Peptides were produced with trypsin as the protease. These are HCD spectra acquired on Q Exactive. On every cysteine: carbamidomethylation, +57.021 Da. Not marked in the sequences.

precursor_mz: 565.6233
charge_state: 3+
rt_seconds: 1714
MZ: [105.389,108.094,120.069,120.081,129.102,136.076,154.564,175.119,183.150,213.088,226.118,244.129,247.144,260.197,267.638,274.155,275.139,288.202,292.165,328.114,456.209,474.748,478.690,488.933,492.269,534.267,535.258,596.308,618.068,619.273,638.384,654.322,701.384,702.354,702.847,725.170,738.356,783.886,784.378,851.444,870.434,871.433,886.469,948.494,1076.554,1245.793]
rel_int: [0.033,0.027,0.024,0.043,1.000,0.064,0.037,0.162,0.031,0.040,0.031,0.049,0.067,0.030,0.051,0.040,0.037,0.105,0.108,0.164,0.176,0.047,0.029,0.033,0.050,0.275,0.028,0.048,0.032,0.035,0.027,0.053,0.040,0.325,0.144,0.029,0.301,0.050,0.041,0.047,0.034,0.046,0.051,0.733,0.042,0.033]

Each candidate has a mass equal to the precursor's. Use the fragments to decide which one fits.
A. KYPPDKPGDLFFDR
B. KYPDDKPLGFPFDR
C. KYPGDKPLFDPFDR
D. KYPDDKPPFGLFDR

Option B.

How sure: 99%
What each peak is: 120.081 imm(F), 136.076 imm(Y), 175.119 y1, 213.088 int(PD), 244.129 int(DK), 267.638 y4++, 274.155 b2-H2O, 275.139 b2-NH3, 292.165 b2, 328.114 int(PDD), 456.209 int(PDDK), 474.748 y8++, 534.267 y4, 596.308 y10++, 619.273 b5, 702.354 y12++, 738.356 y6, 783.886 y13++, 851.444 y7, 948.494 y8